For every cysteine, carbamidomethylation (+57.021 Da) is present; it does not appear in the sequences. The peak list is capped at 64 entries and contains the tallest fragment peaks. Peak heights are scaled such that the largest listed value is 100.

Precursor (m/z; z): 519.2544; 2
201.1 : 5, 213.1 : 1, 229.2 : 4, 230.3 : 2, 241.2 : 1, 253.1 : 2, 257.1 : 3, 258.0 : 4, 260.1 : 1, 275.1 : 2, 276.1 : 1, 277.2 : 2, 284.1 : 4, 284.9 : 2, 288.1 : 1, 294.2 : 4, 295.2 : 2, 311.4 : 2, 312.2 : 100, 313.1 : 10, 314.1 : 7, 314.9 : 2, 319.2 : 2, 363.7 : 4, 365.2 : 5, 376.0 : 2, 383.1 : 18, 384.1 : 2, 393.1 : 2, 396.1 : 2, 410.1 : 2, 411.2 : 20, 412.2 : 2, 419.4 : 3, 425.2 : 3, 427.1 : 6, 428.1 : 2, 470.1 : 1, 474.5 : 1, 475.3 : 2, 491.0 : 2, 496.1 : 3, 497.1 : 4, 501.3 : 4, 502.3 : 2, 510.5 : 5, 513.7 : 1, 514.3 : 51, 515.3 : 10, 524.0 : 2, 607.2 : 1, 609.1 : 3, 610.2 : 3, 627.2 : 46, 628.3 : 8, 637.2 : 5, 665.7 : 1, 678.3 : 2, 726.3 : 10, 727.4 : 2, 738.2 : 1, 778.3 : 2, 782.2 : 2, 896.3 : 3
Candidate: [Gln->pyro-Glu]-QAEVISDHR
Confidence in the match: 99%
Mods: cyclisation to pyroglutamate on the N-terminus | Calculated monoisotopic mass: 1036.4938 Da | Precursor mass error: +0.5 ppm | Share of listed intensity explained: 68% | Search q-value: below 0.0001 | Protein's organism: Bacillus subtilis
Ion assignments: 284.1 -> a3 | 312.2 -> y2 | 363.7 -> y6(2+) | 383.1 -> a4 | 393.1 -> b4-H2O | 411.2 -> b4 | 412.2 -> b4 M+1 | 427.1 -> y3 | 497.1 -> y4-NH3 | 514.3 -> y4 | 515.3 -> y4 M+1 | 627.2 -> y5 | 628.3 -> y5 M+1 | 726.3 -> y6 or b7

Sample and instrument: Biological source: Bacillus subtilis subsp. subtilis NCIB 3610 = ATCC 6051 = DSM 10. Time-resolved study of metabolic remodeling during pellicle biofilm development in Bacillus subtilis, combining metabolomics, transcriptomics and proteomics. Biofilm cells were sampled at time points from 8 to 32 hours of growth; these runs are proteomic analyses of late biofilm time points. Conditions of this sample: strain: NCIB 3610; material: pellicle biofilm cells; time: 28 h. Peptides were produced with trypsin as the protease. Fragmented using HCD. Low-resolution MS/MS; allow 0.5 m/z on fragment masses.